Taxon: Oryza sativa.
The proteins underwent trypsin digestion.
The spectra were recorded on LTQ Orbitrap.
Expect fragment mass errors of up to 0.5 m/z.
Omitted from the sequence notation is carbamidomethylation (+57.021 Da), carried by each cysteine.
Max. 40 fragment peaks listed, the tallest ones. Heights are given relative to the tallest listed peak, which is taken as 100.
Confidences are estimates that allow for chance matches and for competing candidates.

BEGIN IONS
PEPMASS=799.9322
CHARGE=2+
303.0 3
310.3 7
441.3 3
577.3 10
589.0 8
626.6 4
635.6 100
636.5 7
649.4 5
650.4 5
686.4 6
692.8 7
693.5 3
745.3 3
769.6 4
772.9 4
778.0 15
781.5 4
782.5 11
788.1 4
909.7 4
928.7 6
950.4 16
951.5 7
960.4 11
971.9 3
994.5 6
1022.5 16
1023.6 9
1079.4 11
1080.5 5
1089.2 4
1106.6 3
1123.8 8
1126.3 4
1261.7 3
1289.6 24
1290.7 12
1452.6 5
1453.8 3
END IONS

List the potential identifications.
TLDYRPYIGPIYK (99%)

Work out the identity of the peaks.
310.3	y2
577.3	y5
950.4	y8
1106.6	y9
635.6	y10++
692.8	y11++
649.4	b5
1022.5	b8
1079.4	b9
1289.6	b11
1452.6	b12
994.5	a8
1261.7	a11
951.5	y8 isotope
1023.6	b8 isotope
1080.5	b9 isotope
1290.7	b11 isotope
1453.8	b12 isotope

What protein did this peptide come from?
Cullin-associated NEDD8-dissociated protein 1 (Os02g0167700, B9F386), residues 549 to 561.